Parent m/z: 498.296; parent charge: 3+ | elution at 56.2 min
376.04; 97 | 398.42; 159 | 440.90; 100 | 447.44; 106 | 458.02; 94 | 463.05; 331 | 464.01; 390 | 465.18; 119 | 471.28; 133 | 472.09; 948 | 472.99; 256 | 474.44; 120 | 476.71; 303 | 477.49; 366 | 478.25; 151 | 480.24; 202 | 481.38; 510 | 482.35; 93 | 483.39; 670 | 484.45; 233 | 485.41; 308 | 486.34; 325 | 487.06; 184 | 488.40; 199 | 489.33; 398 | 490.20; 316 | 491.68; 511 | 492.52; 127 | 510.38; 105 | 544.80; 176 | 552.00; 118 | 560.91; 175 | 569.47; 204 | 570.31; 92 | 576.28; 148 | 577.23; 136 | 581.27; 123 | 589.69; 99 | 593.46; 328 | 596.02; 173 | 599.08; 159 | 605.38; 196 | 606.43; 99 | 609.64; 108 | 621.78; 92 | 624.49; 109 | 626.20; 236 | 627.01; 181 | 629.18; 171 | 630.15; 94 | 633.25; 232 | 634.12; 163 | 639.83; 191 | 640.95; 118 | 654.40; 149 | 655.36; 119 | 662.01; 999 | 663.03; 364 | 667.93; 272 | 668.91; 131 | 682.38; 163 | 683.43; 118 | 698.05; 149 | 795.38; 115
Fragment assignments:
- 510.38: y4
- 682.38: y6 +TA
- 795.38: y7 +I
- 398.42: y7 2+
- 662.01: y12 2+
- 486.34: b4
- 560.91: b10 2+
- 483.39: b9-H2O 2+
- 581.27: y5 or b5-H2O
Peptide: [Carbamidomethyl]-IGEEIVITAHILK
How sure: 80%
Competing matches: nothing close
Observed mass: 1491.866 Da

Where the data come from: Cleaved with trypsin. Fragmented using CID. Fragments were measured at unit resolution, so match them within 0.5 m/z.